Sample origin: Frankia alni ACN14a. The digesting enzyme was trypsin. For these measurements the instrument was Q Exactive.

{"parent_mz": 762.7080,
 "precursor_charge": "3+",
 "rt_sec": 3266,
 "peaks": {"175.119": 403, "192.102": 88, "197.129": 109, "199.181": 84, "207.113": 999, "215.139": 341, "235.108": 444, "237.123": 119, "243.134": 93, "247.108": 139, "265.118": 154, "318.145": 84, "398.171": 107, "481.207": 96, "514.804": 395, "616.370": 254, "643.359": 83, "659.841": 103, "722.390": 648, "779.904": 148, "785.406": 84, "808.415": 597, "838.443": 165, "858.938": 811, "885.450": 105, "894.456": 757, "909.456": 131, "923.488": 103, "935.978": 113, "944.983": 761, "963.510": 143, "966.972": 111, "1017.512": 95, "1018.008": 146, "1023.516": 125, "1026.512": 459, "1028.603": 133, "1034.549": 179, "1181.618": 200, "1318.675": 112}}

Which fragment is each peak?
a2: 207.113
y16++: 858.938
y18++: 944.983
y17++: 894.456
y13++: 722.390
y15++: 808.415
y19++: 1026.512
b2: 235.108
y1: 175.119
y8++: 514.804
y4: 616.370
int. YT: 265.118
y14++: 779.904
y19-NH3++: 1018.008
int. YT-H2O: 247.108
y8: 1028.603
int. YT-CO: 237.123
y18-H2O++: 935.978
b3: 398.171
y17-H2O++: 885.450
b4-H2O: 481.207
y19-H2O++: 1017.512
y6-NH3: 785.406
y11++: 643.359

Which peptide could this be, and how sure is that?
SFYTATGDSAAADLLADRWVR
How sure: 99%
Further peaks fit a co-eluting peptide: EILDGVEDVHFASLTSSDVVR, 3+, precursor 763.39. Ions: b2 243.134, y9 963.510, y10 1034.549, y11 1181.618, y12 1318.675